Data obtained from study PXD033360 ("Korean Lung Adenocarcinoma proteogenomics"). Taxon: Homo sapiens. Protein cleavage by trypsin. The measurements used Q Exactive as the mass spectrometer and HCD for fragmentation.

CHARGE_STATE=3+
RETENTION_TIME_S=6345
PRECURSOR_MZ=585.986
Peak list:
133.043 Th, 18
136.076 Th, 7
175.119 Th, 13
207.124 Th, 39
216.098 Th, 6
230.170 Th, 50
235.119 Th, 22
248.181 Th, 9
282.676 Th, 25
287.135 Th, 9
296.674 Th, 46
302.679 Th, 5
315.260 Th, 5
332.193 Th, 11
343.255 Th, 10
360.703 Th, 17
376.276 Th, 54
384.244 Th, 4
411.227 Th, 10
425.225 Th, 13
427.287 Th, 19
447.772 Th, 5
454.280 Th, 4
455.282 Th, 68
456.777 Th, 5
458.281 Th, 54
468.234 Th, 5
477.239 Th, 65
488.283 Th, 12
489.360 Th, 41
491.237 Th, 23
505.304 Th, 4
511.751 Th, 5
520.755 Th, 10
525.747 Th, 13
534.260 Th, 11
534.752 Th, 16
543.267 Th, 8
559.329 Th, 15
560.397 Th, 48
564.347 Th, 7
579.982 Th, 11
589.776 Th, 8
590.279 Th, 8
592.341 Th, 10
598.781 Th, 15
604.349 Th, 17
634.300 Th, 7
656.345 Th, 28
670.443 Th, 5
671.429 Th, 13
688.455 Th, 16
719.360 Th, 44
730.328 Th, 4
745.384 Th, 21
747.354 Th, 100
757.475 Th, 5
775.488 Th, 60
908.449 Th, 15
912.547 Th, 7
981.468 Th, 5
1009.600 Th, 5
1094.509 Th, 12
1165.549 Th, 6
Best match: [TMT6plex]-LDEC[Carbamidomethyl]PHSQALK[TMT6plex] (prob. 99%)
PTMs: a TMT 6/10/11-plex tag on the N-terminus, carbamidomethylation on C4 and a TMT 6/10/11-plex tag on K11
From protein: Anterior gradient protein 2 homolog (AGR2, O95994)
Protein positions: 78-88
Termini: one end was not made by the enzyme
Order not shown by the fragments: E3-C4
Matched peaks:
mz,ion
376.276,y1
489.360,y2
560.397,y3
688.455,y4
775.488,y5
912.547,y6
456.777,y6^2+
1009.600,y7
505.304,y7^2+
343.255,b1
458.281,b2
747.354,b4
981.468,b6
491.237,b6^2+
534.752,b7^2+
598.781,b8^2+
634.300,b9^2+
670.443,y4-H2O
671.429,y4-NH3
757.475,y5-H2O
447.772,y6-H2O^2+
525.747,b7-H2O^2+
589.776,b8-H2O^2+
315.260,a1
559.329,a3
719.360,a4
579.982,precursor-H2O^3+
207.124,internal-PH-CO
216.098,internal-SQ
235.119,internal-PH
287.135,internal-SQA
133.043,Imm-C(cam)
230.170,tag ion
590.279,b8-H2O^2+ isotope